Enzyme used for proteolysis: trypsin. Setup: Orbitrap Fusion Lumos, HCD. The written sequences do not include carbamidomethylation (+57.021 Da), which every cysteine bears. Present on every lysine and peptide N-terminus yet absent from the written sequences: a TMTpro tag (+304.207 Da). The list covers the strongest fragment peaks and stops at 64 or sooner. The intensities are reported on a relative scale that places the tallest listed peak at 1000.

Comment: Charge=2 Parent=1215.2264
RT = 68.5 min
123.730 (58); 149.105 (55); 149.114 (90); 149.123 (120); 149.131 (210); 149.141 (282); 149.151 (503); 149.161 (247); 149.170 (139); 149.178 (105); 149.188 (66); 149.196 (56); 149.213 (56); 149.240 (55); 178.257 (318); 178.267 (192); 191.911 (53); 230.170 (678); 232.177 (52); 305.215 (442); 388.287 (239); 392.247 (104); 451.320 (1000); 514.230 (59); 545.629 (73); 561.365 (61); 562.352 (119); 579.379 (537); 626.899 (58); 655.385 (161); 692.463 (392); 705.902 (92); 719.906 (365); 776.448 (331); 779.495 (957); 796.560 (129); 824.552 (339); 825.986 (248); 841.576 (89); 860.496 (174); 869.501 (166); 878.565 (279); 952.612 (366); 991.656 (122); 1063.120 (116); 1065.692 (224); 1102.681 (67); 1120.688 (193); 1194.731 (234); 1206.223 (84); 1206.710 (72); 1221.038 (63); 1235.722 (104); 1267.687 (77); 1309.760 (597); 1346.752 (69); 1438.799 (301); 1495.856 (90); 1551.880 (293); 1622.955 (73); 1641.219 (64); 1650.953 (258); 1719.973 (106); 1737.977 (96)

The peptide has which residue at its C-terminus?
K (lysine).

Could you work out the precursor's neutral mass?
2428.438 Da; that is (m/z − 1.00728) times 2.

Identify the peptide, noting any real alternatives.
SKQLEDELVSLQK [near certain]

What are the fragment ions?
305.215,tag ion
392.247,b1
451.320,y1
561.365,y2-H2O
562.352,y2-NH3
579.379,y2
655.385,b6++
692.463,y3
719.906,b7++
776.448,b8++
779.495,y4
796.560,a2
824.552,b2
825.986,b9++
860.496,b10-H2O++
869.501,b10++
878.565,y5
952.612,b3
991.656,y6
1065.692,b4
1102.681,y7-H2O
1120.688,y7
1194.731,b5
1206.223,p-H2O++
1206.710,p-NH3++
1235.722,y8
1309.760,b6
1346.752,y9-H2O
1438.799,b7
1551.880,b8
1622.955,a9
1650.953,b9
1719.973,b10-H2O
1737.977,b10

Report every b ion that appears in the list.
b1, b2, b3, b4, b5, b6, b7, b8, b9 and b10.